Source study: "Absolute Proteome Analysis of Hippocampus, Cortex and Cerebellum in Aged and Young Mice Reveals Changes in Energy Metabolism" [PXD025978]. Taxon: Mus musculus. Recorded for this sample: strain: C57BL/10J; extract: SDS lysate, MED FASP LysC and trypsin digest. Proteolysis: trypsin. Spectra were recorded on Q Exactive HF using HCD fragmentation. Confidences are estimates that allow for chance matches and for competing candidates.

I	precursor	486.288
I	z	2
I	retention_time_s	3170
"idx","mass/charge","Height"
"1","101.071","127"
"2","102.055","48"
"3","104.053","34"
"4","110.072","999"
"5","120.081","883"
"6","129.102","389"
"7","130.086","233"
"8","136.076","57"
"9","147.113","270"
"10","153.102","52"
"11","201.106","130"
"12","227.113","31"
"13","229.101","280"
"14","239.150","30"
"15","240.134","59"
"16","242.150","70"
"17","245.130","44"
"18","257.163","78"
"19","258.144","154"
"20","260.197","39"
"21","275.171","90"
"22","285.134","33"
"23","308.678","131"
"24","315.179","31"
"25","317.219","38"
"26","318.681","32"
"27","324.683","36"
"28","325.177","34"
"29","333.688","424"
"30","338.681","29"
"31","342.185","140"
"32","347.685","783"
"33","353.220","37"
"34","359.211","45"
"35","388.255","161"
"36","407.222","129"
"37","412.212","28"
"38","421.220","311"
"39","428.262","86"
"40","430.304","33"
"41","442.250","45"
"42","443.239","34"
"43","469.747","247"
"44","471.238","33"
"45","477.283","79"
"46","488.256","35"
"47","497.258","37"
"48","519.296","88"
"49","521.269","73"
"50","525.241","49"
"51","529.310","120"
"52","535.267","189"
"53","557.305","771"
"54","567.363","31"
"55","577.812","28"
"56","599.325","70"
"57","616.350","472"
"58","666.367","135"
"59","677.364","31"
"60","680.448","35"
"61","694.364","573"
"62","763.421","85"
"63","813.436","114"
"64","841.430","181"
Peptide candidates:
* QYLHIGLK, 0.99
Formula: C46H74N12O11 | Protein: Neuroligin-2 (Nlgn2, Q69ZK9) | Protein positions: 579-586 | Order taken from the database: Q1-Y2
Peak annotations: y1 = 147.113 | y2 = 260.197 | y3 = 317.219 | y4 = 430.304 | y5 = 567.363 | y6 = 680.448 | y1-H2O = 129.102 | y1-NH3 = 130.086 | b6-H2O = 694.364 | b6-H2O++ = 347.685 | a1 = 101.071 | prec-H2O++ = 477.283 | Imm-H = 110.072 | Imm-Y = 136.076